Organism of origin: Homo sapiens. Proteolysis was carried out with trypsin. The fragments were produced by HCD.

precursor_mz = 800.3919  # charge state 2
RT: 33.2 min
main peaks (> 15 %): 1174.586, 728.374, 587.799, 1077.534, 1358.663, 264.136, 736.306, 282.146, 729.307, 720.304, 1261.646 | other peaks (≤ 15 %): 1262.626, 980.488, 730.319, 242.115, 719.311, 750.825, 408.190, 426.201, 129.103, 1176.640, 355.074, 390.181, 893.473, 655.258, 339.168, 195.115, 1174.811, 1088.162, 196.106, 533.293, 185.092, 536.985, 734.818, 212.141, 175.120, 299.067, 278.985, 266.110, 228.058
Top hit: SGPPSPPSTATSFGGPR
P(correct): 99%
Calculated monoisotopic mass: 1598.7689 Da
Precursor error: +0.2 ppm
Bonds covered: 8 of 16
Protein: Helicase SRCAP (SRCAP, Q6ZRS2)
Residues: 1855-1871
Order not shown by the fragments: S1-G2, S8-S12, F13-P16
Peak assignments: y12+ 1174.586, y15++ 728.374, y12++ 587.799, y11+ 1077.534, y14+ 1358.663, internal PPS-H2O 264.136, internal PPS 282.146, y13+ 1261.646, y10+ 980.488, b3+ 242.115, b5-H2O+ 408.190, b5+ 426.201, b4+ 339.168, internal PP 195.115, y5+ 533.293, internal PS 185.092, y1+ 175.120